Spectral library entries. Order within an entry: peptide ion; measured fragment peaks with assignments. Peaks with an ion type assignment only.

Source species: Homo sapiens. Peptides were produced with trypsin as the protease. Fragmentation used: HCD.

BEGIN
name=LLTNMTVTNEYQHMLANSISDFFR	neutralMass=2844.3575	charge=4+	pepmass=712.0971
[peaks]
- 120.081,0.05 [imm F]
- 136.076,0.03 [imm Y]
- 173.129,0.06 [TV-CO internal]
- 175.120,0.06 [y1]
- 184.072,0.02 [NS-H2O internal]
- 199.181,0.17 [a2]
- 201.124,0.05 [TV internal]
- 202.083,0.03 [NS internal]
- 203.066,0.02 [SD internal]
- 216.099,0.06 [TN internal]
- 227.176,0.10 [b2]
- 255.109,0.02 [ANS-H2O internal]
- 273.121,0.02 [ANS internal]
- 305.161,0.02 [y2-NH3]
- 322.188,0.04 [y2]
- 328.223,0.02 [b3]
- 329.128,0.02 [TNM-H2O internal]
- 347.139,0.01 [TNM internal]
- 469.257,0.28 [y3]
- 556.282,0.02 [b5-NH3]
- 573.311,0.02 [b5]
- 584.284,0.13 [y4]
- 653.305,0.01 [y5-H2O]
- 656.342,0.02 [b6-H2O]
- 671.317,1.00 [y5]
- 755.417,0.02 [b7-H2O]
- 784.401,0.06 [y6]
- 871.432,0.04 [y7]
- 921.944,0.01 [b16-H2O++]
- 967.464,0.01 [y8-H2O]
- 985.476,0.02 [y8]
- 1056.505,0.02 [y9]
END
Probability: 0.99